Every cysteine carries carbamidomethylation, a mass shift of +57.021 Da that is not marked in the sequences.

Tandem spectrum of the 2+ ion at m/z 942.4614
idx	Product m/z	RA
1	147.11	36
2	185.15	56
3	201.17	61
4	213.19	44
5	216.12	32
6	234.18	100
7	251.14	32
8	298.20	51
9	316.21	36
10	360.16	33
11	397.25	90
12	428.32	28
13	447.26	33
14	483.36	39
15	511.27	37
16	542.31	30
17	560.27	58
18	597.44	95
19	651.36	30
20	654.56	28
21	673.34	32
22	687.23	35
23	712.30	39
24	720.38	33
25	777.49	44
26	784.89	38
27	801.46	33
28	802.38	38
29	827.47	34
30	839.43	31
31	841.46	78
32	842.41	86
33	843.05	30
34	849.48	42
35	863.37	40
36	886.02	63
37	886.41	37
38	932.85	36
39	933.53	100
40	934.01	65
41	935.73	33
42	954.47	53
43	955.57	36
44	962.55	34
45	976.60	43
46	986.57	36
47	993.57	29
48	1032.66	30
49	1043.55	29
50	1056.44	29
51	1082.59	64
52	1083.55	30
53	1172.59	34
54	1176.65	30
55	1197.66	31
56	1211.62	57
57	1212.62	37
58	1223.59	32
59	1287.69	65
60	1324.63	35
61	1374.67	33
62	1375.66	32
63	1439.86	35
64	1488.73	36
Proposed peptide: LSDEDIEKLEDSIYSK
Certainty: high, 99%
Precursor mass error: +1.8 ppm
Intensity explained: 56%
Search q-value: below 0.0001
Protein's organism: Nitrosopumilus maritimus
Order taken from the database: none
Annotated peaks: 147.11 y1 | 201.17 b2 | 234.18 y2 | 298.20 b3-H2O | 316.21 b3 | 397.25 y3 | 560.27 b5 | 597.44 y5 | 673.34 b6 | 712.30 y6 | 720.38 y12 2+ | 784.89 y13 2+ | 802.38 b7 | 841.46 y7 | 842.41 y14 2+ | 886.02 y15 2+ | 933.53 precursor-H2O 2+ | 954.47 y8 | 955.57 y8 isotope | 1043.55 b9 | 1082.59 y9 | 1083.55 y9 isotope | 1172.59 b10 | 1211.62 y10 | 1212.62 y10 isotope | 1287.69 b11 | 1324.63 y11 | 1374.67 b12 | 1375.66 b12 isotope | 1439.86 y12

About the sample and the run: Organism: Nitrosopumilus maritimus SCM1. Conditions of this sample: strain: SCM1; material: whole cells; medium: trace metal clean medium with 1 mM ammonia. enzyme=trypsin. Which instrument? Orbitrap Fusion. Fragment m/z values are accurate only to about 0.5.